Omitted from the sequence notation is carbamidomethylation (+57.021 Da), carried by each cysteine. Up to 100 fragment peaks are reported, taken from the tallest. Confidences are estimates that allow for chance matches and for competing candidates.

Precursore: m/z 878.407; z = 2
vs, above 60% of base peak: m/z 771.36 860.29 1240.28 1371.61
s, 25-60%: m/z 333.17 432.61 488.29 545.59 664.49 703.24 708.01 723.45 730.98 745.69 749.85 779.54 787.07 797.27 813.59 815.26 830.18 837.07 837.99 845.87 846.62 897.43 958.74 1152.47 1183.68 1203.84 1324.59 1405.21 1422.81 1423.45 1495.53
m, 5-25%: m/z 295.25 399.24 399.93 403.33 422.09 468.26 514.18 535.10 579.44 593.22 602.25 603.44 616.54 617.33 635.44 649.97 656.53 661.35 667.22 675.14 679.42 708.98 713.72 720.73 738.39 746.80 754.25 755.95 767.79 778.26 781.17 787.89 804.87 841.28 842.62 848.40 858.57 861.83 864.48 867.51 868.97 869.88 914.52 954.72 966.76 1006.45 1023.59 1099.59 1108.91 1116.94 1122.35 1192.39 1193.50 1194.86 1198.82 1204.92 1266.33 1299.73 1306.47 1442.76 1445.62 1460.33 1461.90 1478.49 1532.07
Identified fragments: 333.17 y3, 779.54 y7, 1023.59 y9, 1183.68 y10, 1240.28 y11, 1371.61 y12, 1442.76 y13, 848.40 b8, 1324.59 b12, 1423.45 b13, 1193.50 b11-H2O, 488.29 a5
Call: EALAMGCDEAYLVSAR
Est. probability: 99%
Formula: C73H118N20O26S2
Intensity explained: 20%
Cleavages seen: 9 of 15
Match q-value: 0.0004
Measured neutral mass: 1754.799 Da
Order taken from the database: E1-L3, A10-L12, S14-R16

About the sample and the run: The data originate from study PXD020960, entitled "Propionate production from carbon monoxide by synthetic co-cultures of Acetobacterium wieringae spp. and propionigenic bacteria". Species in the dataset: Acetobacterium wieringae and Anaerotignum neopropionicum DSM 3847. Sample conditions: strain: Acetobacterium wieringae strain JM + Anaerotignum neopropionicum DSM 3847; material: cell pellet; treatment: carbon monoxide with 20 mM acetate; medium: basal medium with 1 mM formate, 0.1 g/L yeast extract, 20 mM acetate, CO/N2/CO2 (50:30:20) headspace; time: day 15; extract: SDS lysate, in-gel trypsin digest; fraction: gel slice 1. The sample was digested using trypsin. Instrument used: LTQ Orbitrap. Fragmentation used: CID. Low-resolution MS/MS; allow 0.5 m/z on fragment masses.